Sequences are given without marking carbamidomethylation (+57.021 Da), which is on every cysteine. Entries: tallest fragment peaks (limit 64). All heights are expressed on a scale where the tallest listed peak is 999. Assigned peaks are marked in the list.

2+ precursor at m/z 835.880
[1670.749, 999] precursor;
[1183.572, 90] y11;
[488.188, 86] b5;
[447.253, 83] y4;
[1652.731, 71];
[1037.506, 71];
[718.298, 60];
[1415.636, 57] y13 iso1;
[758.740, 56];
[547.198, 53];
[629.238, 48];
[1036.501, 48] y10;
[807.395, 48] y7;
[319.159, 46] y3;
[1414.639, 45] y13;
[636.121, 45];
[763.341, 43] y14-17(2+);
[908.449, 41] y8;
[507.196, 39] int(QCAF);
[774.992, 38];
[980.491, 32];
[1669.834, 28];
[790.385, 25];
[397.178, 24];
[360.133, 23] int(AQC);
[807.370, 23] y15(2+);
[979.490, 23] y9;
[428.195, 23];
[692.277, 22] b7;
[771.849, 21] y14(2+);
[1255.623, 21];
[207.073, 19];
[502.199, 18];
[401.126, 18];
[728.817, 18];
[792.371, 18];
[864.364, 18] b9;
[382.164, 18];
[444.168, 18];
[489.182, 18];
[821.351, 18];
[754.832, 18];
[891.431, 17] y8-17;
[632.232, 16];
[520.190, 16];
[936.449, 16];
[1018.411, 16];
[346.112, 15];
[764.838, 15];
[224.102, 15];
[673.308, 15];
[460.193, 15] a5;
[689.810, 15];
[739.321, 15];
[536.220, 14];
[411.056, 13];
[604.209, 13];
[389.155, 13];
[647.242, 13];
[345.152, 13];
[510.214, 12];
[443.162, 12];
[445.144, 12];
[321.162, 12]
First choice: GAQCAFGATCTVKN[Deamidated]GK
Probability correct: 80%
Could also be: none
Observed mass: 1669.745 Da

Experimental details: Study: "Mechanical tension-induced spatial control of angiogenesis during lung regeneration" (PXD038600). The material is from Mus musculus. Experimental condition: strain: C57BL/6; material: lung; extract: extracellular matrix. The protease used was trypsin. Which instrument? Q Exactive HF.